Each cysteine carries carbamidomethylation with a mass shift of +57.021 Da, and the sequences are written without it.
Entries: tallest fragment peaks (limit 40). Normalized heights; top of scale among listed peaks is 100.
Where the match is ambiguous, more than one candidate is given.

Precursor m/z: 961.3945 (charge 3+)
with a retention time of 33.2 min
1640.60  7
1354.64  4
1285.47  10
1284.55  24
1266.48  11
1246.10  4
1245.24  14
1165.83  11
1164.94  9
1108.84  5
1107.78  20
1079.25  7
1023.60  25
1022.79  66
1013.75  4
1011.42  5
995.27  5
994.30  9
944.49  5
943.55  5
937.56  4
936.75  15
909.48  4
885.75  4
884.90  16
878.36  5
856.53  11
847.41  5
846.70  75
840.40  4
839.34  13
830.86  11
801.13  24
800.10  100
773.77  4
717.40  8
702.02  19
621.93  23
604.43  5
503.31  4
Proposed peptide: DDYCDGLGDCLPVCPEDAIHFEER (prob. 0.99)
Mods: only the fixed ones | Calculated mass: 2881.1629 Da | Mass error: -0.4 ppm | Share of listed intensity explained: 67% | Bonds covered: 14 of 23 | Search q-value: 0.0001 | Observed mass: 2881.162 Da
Annotated peaks: 621.93 y_10^2 | 702.02 y_11^2 | 717.40 y_5 | 800.10 y_13^2 | 839.34 b_7 | 840.40 b_7+i | 847.41 y_14-18^2 | 856.53 y_14^2 | 878.36 b_8-18 | 884.90 y_22^3 | 936.75 y_15^2 | 994.30 y_16^2 | 1011.42 b_9 | 1022.79 y_17^2 | 1079.25 y_18^2 | 1107.78 y_19^2 | 1164.94 y_20^2 | 1245.24 y_21^2 | 1266.48 b_11-18 | 1284.55 b_11 | 1285.47 b_11+i | 1354.64 b_23^2 | 1640.60 b_14

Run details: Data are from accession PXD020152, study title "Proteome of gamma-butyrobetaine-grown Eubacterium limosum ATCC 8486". This sample is of Eubacterium limosum origin. Recorded for this sample: strain: ATCC 8486; genome: CP019962.1; material: cells; treatment: gamma-butyrobetaine as growth substrate; dose: 50 mM; medium: defined anaerobic low salt medium. Proteins were subjected to digestion with trypsin. Source instrument: Orbitrap Fusion. Fragment masses are of low resolution, good to about 0.5 m/z.